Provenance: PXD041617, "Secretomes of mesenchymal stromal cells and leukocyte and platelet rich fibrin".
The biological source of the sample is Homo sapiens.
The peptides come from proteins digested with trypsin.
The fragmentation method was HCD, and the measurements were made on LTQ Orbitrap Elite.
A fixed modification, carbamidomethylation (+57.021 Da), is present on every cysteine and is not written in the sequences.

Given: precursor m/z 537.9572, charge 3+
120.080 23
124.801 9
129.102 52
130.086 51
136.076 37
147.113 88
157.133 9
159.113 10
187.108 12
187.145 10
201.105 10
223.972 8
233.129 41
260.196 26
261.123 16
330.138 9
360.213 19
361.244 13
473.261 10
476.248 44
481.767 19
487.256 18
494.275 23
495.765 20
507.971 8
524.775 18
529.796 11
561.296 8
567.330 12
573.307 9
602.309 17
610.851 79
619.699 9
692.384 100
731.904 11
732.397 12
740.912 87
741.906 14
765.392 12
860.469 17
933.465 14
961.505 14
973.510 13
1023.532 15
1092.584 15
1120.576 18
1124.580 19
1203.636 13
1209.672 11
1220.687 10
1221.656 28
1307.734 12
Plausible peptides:
#1 MPYSVIRGEAFTLK (99%)
Modified residues: none; Elemental formula: C74H118N18O20S; Calculated monoisotopic mass: 1610.8490 Da; Explained intensity: 59%; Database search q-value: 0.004; Neutral mass: 1610.850 Da; Termini: one end was not made by the enzyme; Order not fixed by the main ion series: S4-F11
Fragment matches:
* 120.080 = Imm-F
* 129.102 = y1-H2O
* 130.086 = y1-NH3
* 136.076 = Imm-Y
* 147.113 = y1
* 159.113 = int(SV-CO)
* 187.108 = int(SV)
* 201.105 = a2
* 233.129 = int(PY-CO)
* 260.196 = y2
* 261.123 = int(PY)
* 361.244 = y3
* 494.275 = y13^3+
* 610.851 = y11^2+
* 692.384 = y12^2+
* 731.904 = y13-H2O^2+
* 732.397 = y13-NH3^2+
* 740.912 = y13^2+
* 1220.687 = y11